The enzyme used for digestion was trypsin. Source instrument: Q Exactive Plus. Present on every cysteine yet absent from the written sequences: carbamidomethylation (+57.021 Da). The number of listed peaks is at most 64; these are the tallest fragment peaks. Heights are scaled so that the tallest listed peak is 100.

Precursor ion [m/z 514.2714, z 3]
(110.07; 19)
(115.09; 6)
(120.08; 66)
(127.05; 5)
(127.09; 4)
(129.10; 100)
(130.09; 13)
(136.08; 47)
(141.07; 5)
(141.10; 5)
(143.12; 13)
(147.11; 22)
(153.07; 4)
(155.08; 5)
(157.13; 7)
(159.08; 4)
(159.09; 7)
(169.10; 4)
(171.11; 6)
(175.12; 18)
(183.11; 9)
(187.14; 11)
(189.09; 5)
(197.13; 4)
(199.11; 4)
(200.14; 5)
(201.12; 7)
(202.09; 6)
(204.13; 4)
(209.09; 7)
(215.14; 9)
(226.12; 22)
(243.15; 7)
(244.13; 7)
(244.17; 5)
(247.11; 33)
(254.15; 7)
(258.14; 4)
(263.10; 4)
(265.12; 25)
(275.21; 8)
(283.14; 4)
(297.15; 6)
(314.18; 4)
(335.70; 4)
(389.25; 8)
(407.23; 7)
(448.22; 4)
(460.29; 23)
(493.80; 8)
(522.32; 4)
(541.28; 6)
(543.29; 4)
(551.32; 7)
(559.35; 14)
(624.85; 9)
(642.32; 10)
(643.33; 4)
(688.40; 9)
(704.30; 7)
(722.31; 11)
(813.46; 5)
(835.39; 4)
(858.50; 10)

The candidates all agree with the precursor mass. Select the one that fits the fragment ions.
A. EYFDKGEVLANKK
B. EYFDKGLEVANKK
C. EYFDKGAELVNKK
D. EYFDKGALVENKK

Best fit: B
The matched b and y ions number 8 for A, 10 for B, 7 for C and 7 for D.

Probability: 99%
Annotation: y1-H2O (129.10) | immonium F (120.08) | immonium Y (136.08) | a2 (265.12) | y4 (460.29) | y1 (147.11) | y5 (559.35) | y1-NH3 (130.09) | b6-H2O (722.31) | y8 (858.50) | y6 (688.40) | y11++ (624.85) | y3 (389.25) | y9++ (493.80) | y2 (275.21) | y10++ (551.32) | b7-H2O (835.39) | int. ANK (314.18) | y6-H2O++ (335.70) | int. FDKG (448.22)